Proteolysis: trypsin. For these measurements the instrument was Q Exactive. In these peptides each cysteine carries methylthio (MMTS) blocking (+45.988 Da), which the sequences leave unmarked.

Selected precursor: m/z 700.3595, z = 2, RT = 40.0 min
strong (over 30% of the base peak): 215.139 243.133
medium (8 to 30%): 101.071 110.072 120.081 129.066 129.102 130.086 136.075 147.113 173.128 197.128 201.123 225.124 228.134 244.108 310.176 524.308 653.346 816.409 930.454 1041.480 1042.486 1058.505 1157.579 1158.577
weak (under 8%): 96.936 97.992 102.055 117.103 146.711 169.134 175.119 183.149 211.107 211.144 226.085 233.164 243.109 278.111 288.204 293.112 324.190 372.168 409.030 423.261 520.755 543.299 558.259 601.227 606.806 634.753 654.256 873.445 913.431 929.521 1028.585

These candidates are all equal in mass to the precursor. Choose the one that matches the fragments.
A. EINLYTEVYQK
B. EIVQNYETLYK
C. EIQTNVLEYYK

Which one? B, EIVQNYETLYK. Matched b and y ion counts: 4 for A, 10 for B and 4 for C.

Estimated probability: 0.99
Ions assigned: 101.07 Q immonium; 102.06 a(1); 129.10 y(1)-H2O; 130.09 y(1)-NH3; 136.08 Y immonium; 147.11 y(1); 215.14 a(2); 225.12 b(2)-H2O; 228.13 int(VQ); 243.11 int(QN); 243.13 b(2); 278.11 int(NY); 293.11 int(YE); 310.18 y(2); 324.19 b(3)-H2O; 423.26 y(3); 520.76 y(8)-H2O 2+; 524.31 y(4); 653.35 y(5); 816.41 y(6); 913.43 y(7)-NH3; 930.45 y(7); 1041.48 y(8)-NH3; 1042.49 y(8)-NH3 13C; 1058.51 y(8); 1157.58 y(9); 1158.58 y(9) 13C